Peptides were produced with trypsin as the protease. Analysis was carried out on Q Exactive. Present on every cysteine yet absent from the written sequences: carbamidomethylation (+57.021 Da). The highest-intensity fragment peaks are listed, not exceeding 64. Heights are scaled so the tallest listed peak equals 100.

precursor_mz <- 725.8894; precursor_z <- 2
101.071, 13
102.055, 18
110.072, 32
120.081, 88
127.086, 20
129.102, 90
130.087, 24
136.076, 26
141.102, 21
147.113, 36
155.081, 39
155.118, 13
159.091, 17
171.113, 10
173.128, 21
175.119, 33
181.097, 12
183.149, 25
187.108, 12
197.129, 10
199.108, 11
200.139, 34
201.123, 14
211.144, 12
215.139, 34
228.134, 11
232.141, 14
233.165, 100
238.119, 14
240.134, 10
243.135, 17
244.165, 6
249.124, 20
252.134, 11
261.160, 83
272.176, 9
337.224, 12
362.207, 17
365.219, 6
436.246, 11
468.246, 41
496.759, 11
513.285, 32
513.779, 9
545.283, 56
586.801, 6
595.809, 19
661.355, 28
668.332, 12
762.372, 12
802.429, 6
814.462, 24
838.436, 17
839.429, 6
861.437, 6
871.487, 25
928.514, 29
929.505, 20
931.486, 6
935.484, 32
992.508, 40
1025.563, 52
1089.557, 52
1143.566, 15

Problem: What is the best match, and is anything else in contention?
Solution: {"LFTPGPLGTSM[+15.9949]SVK": "good, 90%"}

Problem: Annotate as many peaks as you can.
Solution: 120.08 immonium F; 127.09 internal PG-CO; 129.10 y_1-H2O; 130.09 y_1-NH3; 147.11 y_1; 155.08 internal PG; 171.11 internal LG; 181.10 internal TP-H2O; 183.15 internal PL-CO; 187.11 internal SV; 199.11 internal TP; 211.14 internal PL; 233.17 a_2; 249.12 internal FT; 252.13 internal PGP; 261.16 b_2; 362.21 b_3; 365.22 internal PGPL; 436.25 y_9-CH4SO^2+; 468.25 y_9^2+; 496.76 y_10^2+; 513.29 y_11-CH4SO^2+; 545.28 y_11^2+; 586.80 y_12-H2O^2+; 595.81 y_12^2+; 661.36 y_7-CH4SO; 668.33 y_6; 838.44 y_8; 871.49 y_9-CH4SO; 928.51 y_10-CH4SO; 935.48 y_9; 992.51 y_10; 1025.56 y_11-CH4SO; 1089.56 y_11

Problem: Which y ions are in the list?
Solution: y1, y6, y8, y9, y10, y11 and y12.

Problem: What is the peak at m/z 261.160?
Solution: The m/z 261.160 peak is b_2, meaning the first 2 residues (LF), charge 1+.